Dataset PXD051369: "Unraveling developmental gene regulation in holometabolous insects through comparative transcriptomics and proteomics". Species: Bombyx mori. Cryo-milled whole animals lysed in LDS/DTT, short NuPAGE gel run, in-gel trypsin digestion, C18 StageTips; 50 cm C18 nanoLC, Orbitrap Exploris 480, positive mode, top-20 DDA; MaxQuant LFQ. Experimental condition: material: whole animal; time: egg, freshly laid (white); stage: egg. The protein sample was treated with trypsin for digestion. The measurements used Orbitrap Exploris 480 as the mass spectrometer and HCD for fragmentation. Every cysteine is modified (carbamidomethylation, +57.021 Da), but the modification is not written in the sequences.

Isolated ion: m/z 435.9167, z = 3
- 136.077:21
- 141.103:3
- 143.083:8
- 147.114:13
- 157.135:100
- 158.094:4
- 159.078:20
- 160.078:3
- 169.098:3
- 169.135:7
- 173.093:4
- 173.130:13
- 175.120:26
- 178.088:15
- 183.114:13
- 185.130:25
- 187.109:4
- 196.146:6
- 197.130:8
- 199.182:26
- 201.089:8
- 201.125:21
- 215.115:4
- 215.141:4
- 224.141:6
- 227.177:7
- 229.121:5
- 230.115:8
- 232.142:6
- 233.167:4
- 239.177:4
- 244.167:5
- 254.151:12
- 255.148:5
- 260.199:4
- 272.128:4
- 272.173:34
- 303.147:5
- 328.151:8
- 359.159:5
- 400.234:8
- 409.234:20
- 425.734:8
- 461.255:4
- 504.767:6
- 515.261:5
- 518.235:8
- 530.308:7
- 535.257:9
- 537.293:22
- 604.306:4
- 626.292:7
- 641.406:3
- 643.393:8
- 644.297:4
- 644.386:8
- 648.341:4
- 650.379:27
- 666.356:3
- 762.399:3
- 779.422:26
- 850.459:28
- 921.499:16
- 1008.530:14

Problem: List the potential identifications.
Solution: AILSAAELQHPR, probability 99%

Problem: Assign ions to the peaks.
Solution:
int(AA): 143.08
a2: 157.14
y1-NH3: 158.09
int(SA): 159.08
int(AE-CO): 173.09
int(LS-CO): 173.13
y1: 175.12
int(LS-H2O): 183.11
b2: 185.13
int(IL-CO): 199.18
int(AE): 201.09
int(LS): 201.13
int(IL): 227.18
int(SAA): 230.12
y2-NH3: 255.15
int(AAE): 272.13
y2: 272.17
int(SAAE): 359.16
y3: 409.23
y7^2: 425.73
y8^2: 461.26
y9^2: 504.77
y4: 537.29
y5: 650.38
y6-NH3: 762.40
y6: 779.42
y7: 850.46
y8: 921.50
y9: 1008.53

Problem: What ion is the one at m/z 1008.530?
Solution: The ion y9 accounts for m/z 1008.530: the last 9 residues (SAAELQHPR), charge 1+.